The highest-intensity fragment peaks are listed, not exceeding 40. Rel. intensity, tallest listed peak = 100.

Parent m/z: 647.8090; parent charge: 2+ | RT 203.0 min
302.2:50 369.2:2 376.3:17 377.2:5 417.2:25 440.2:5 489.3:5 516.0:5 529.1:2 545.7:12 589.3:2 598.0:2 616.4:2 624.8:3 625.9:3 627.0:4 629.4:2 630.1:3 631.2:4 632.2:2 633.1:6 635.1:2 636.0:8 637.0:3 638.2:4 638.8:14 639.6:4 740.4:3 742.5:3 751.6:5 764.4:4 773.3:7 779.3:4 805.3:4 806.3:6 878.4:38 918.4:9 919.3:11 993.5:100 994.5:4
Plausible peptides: {"[+229.1629]-ASEDFVDPW": "very high"}
Intensity explained: 60%
Cleavages seen: 3 of 8
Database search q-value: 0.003
Observed mass: 1293.603 Da
Cleavage: one end was not made by the enzyme
Residues the ladder does not order: A1-F5, P8-W9
Peaks accounted for:
y(2): 302.2
y(3): 417.2
a(3): 489.3
p-H2O 2+: 638.8
b(5): 779.3
b(6): 878.4
b(7): 993.5

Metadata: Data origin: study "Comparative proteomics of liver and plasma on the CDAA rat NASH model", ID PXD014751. Material from Rattus norvegicus was analysed. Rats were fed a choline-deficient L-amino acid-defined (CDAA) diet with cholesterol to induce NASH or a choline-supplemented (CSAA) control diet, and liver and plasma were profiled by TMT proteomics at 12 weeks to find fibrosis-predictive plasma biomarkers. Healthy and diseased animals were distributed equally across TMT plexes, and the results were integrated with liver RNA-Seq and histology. The sample: strain: Han Wistar (RjHan:WI); time: 12 weeks on diet; diet: CDAA and CSAA animals mixed in one TMT plex. The sample was digested using trypsin. MS/MS on Orbitrap Fusion Lumos, fragmentation by CID. Fragment tolerance: 0.5 m/z.